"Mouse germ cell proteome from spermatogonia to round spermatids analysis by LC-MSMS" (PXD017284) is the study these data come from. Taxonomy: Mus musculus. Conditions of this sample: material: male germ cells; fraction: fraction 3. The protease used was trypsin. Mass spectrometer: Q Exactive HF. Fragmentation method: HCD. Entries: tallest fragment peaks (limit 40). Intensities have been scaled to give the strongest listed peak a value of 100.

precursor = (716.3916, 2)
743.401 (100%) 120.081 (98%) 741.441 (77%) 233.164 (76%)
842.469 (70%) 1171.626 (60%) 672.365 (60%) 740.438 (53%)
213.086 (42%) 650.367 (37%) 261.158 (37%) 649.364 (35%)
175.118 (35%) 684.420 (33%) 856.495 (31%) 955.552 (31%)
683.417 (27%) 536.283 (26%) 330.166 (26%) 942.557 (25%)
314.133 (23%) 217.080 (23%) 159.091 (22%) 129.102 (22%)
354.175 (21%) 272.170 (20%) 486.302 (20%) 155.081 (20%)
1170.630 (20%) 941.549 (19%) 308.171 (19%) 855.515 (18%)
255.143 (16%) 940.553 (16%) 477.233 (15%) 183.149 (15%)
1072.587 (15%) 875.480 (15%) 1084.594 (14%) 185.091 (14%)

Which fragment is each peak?
y1+ +R (175.118), y2+ +P (272.170), y4+ +TL (486.302), y6+ +GE (672.365), y7+ +A (743.401), y8+ +V (842.469), y9+ +L (955.552), y10+ +E (1084.594), y11+ +S (1171.626), b2+ +LF (261.158), b4+ +SE (477.233), y2-NH3+ (255.143), a2+ (233.164), internal SE (217.080), internal SEL (330.166), immonium F (120.081)

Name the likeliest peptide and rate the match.
LFSELVAGETLPR, probability 0.99

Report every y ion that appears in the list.
y1, y2, y4, y6, y7, y8, y9, y10 and y11.

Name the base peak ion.
The peak at m/z 743.401 comes from y7+, that is, the last 7 residues (AGETLPR), charge 1+.